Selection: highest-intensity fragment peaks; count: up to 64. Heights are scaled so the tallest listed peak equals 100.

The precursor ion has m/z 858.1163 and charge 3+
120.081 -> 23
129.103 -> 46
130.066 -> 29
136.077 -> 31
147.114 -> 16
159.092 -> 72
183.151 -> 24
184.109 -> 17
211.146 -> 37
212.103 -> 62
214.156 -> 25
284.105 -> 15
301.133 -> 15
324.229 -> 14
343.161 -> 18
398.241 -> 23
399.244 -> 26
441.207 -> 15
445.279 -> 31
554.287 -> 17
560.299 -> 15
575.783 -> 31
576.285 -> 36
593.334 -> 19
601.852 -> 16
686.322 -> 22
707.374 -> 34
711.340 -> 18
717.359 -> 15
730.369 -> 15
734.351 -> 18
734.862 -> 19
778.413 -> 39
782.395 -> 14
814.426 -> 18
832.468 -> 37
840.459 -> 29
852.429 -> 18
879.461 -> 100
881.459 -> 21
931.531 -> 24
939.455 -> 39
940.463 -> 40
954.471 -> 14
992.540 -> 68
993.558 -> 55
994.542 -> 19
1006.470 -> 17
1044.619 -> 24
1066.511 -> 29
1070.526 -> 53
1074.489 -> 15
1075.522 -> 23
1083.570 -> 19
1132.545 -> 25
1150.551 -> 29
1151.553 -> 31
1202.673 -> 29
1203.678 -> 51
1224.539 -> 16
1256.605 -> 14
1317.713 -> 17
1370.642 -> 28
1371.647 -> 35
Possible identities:
1. KYDLSFSTGAWNPLLTAFDVQAK (confidence 99%)
Modified residues: none; Precursor error: +10.2 ppm; Share of listed intensity explained: 40%; Backbone bonds with an ion: 11 of 22; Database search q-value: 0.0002; Protein match: TolC family protein (C3Y92_01715, A0A4P6HH02); Residues whose order the peaks leave open: K1-D3, L4-A10, F18-D19, V20-A22
Identified fragments:
120.081 -> 23 "Imm-F"
129.103 -> 46 "y1-H2O"
130.066 -> 29 "?"
136.077 -> 31 "Imm-Y"
147.114 -> 16 "y1"
159.092 -> 72 "Imm-W"
183.151 -> 24 "?"
184.109 -> 17 "?"
211.146 -> 37 "?"
212.103 -> 62 "?"
214.156 -> 25 "?"
284.105 -> 15 "?"
301.133 -> 15 "?"
324.229 -> 14 "internal PLL"
343.161 -> 18 "internal DVQ"
398.241 -> 23 "?"
399.244 -> 26 "?"
441.207 -> 15 "?"
445.279 -> 31 "y4"
554.287 -> 17 "?"
560.299 -> 15 "?"
575.783 -> 31 "?"
576.285 -> 36 "?"
593.334 -> 19 "y11-NH3++"
601.852 -> 16 "?"
686.322 -> 22 "?"
707.374 -> 34 "y6"
711.340 -> 18 "?"
717.359 -> 15 "?"
730.369 -> 15 "?"
734.351 -> 18 "b13++"
734.862 -> 19 "?"
778.413 -> 39 "y7"
782.395 -> 14 "?"
814.426 -> 18 "?"
832.468 -> 37 "?"
840.459 -> 29 "?"
852.429 -> 18 "precursor-NH3+++"
879.461 -> 100 "y8"
881.459 -> 21 "?"
931.531 -> 24 "?"
939.455 -> 39 "?"
940.463 -> 40 "?"
954.471 -> 14 "?"
992.540 -> 68 "y9"
993.558 -> 55 "?"
994.542 -> 19 "?"
1006.470 -> 17 "?"
1044.619 -> 24 "?"
1066.511 -> 29 "?"
1070.526 -> 53 "b10"
1074.489 -> 15 "?"
1075.522 -> 23 "?"
1083.570 -> 19 "y20++"
1132.545 -> 25 "?"
1150.551 -> 29 "?"
1151.553 -> 31 "?"
1202.673 -> 29 "y11"
1203.678 -> 51 "?"
1224.539 -> 16 "?"
1256.605 -> 14 "b11"
1317.713 -> 17 "?"
1370.642 -> 28 "b12"
1371.647 -> 35 "b12 isotope"

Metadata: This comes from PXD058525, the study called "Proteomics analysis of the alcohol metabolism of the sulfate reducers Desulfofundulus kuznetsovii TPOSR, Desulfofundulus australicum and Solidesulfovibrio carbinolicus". Conditions of this sample: material: cells; genotype: wild type; treatment: electron donor: methanol; dose: 20 mM; medium: sulfate basal medium with cobalt and vitamin B12; time: mid-exponential phase. Digest: trypsin. Run on Orbitrap Exploris 480, fragmented with HCD.